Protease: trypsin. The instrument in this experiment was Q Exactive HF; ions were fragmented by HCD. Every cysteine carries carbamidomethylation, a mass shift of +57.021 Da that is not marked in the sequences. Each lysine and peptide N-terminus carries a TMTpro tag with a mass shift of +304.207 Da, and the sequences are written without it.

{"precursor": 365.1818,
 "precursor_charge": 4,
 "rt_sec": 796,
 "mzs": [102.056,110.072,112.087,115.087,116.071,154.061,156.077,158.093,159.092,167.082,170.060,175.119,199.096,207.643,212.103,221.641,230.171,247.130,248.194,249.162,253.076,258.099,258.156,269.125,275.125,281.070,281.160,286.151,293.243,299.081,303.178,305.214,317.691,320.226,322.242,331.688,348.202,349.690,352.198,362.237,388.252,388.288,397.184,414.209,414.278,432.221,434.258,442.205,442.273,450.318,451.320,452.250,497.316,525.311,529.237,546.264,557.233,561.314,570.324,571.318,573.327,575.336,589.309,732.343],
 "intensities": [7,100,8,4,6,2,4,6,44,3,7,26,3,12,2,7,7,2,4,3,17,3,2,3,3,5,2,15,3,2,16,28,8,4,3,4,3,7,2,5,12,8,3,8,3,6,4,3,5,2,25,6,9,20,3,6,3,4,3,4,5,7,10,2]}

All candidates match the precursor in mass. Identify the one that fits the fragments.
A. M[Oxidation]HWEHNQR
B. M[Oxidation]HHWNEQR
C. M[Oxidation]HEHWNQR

Choice B, M[Oxidation]HHWNEQR. How many b and y ions match? 4 for A, 7 for B and 4 for C.

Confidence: confident
Peak assignments:
102.056: immonium E
110.072: immonium H
112.087: immonium R-NH3
158.093: y(1)-NH3
159.092: immonium W
175.119: y(1)
247.130: HH-CO internal
275.125: HH internal
286.151: y(2)-NH3
303.178: y(2)
305.214: intact tag
414.209: y(3)-H2O
432.221: y(3)
452.250: b(1)
525.311: b(2)-CH4SO
529.237: y(4)-NH3
546.264: y(4)
561.314: a(2)
589.309: b(2)
732.343: y(5)